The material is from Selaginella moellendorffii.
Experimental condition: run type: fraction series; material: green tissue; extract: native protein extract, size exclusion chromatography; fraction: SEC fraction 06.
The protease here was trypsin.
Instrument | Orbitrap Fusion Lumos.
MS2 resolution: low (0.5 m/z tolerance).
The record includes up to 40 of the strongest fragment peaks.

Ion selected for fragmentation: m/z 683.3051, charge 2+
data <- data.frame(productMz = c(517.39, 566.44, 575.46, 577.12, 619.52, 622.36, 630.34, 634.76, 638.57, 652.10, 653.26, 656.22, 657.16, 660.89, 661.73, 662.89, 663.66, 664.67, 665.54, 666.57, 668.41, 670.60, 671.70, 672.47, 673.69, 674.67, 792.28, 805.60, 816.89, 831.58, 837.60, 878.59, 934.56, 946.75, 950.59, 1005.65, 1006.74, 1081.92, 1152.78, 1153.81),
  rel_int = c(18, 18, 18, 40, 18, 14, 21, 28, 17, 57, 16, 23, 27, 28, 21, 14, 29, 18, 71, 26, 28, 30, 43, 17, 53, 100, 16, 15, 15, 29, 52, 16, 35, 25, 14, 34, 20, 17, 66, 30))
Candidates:
* NVFAEDDSPM(ox)PK	99%
Modified residues: oxidation on M10; Formula: C58H88N14O22S; Monoisotopic mass: 1364.5918 Da; Mass error: +2.8 ppm; Matched intensity: 32%; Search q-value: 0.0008; Precursor neutral mass: 1364.596 Da; Order taken from the database: N1-V2, P9-K12
Peaks accounted for: 575.46 = y5; 577.12 = y10^2+; 674.67 = precursor-H2O^2+; 805.60 = y7; 878.59 = b8; 934.56 = y8; 1005.65 = y9; 1006.74 = y9 M+1; 1152.78 = y10; 1153.81 = y10 M+1